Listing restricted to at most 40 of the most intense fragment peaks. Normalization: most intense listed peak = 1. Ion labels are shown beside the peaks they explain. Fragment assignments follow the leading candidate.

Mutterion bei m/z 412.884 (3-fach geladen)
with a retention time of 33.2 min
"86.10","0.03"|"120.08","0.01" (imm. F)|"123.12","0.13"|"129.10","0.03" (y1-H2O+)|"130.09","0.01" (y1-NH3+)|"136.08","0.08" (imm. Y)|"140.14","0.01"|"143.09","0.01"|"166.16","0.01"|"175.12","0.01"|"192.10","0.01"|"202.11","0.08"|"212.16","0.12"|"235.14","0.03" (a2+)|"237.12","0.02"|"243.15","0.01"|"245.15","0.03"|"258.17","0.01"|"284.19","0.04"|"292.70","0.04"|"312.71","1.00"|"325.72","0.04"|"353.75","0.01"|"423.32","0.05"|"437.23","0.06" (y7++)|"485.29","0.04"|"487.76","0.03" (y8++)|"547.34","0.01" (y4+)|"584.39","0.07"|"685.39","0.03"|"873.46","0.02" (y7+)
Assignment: VYTPNDRFPK (fairly confident, 90%)
Modified residues: none | Molecular formula: C57H85N15O16 | Intensity explained: 14% | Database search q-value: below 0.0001 | Source protein: NAD(P)H-Nitrate reductase (Nia, D8LQI2) | Location: 646-655 | Protein's organism: Ectocarpus siliculosus | Order taken from the database: V1-Y2, P4-D6, R7-K10

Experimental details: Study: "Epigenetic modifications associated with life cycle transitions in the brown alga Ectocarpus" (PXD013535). Taxon: Ectocarpus siliculosus. The study surveys histone post-translational modifications in the brown alga Ectocarpus by mass spectrometry of gel-purified histones. It combines this census with ChIP-seq and RNA-seq of sporophyte and gametophyte generations to relate histone marks to generation-biased gene expression. The deposited runs are identification runs. Experimental condition: strain: Ec32; material: histones from isolated nuclei; extract: acid-extracted histones, SDS-PAGE gel band, protease digest. For digestion, trypsin was used. How were the spectra acquired? On Q Exactive HF-X, using HCD.